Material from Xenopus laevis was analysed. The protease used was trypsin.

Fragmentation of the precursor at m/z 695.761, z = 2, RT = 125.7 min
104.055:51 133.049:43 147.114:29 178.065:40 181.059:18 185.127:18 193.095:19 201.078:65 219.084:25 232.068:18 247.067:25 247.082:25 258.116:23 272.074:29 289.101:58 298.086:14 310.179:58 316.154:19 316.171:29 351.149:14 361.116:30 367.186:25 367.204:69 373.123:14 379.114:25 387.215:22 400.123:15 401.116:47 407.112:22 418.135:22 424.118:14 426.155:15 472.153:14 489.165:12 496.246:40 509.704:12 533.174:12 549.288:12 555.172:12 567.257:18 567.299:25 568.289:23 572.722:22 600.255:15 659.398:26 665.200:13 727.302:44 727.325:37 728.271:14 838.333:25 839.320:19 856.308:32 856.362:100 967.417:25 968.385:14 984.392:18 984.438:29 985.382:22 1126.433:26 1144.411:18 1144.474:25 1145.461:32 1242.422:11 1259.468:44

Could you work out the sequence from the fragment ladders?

For the precursor at m/z 695.761 in charge state 2+, the neutral mass is 1389.507 Da.

The y-ion series, read from the C-terminus, with a start of 19.018 (water plus a proton):
y1 147.114: +128.096 = K
y2 310.179: +163.065 = Y
y3 367.204: +57.025 = G
y4 496.246: +129.042 = E
y6 727.302: +231.056 = perhaps A + C(+57.02) (order unknown)
y7 856.362: +129.060 = E
y 1259.468: +403.106 = an open gap
Step from the last y ion to MH+: 131.05 = M

b ladder, starting at 1.007 for a proton, read from the N-terminus:
b2 247.082: +246.075 = perhaps D + M (order unknown)
b3 407.112: +160.030 = C(+57.02)

Given the precursor mass, the b ion at 247.082 and the y ion at 1259.468 break bonds that are 115.03 apart: D
Given the precursor mass, the b ion at 407.112 and the y ion at 856.362 break bonds that are 128.05 apart: Q

Result: MDC[+57.0215]QE(231.056 Da)EGYK, incomplete where a mass is shown.

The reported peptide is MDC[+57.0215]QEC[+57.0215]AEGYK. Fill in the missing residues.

231.056: C[+57.0215]A, 231.068 by calculation
Total: 1389.500 Da calculated, 1389.507 Da from the precursor.

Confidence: 0.99
What each peak is: 856.362 (y7) | 367.204 (y3) | 310.179 (y2) | 289.101 (int. C[+57.0215]Q) | 104.055 (immonium M) | 1259.468 (y10) | 727.302 (y6) | 496.246 (y4) | 361.116 (int. EC[+57.0215]A) | 147.114 (y1) | 1126.433 (y9-18) | 838.333 (y7-18) | 219.084 (a2) | 247.082 (b2) | 379.114 (a3) | 967.417 (y8-17) | 572.722 (y9(2+)) | 407.112 (b3) | 839.320 (y7-17) | 567.257 (y5) | 984.392 (y8) | 1144.411 (y9) | 533.174 (int. DC[+57.0215]QE) | 549.288 (y5-18) | 1242.422 (y10-17)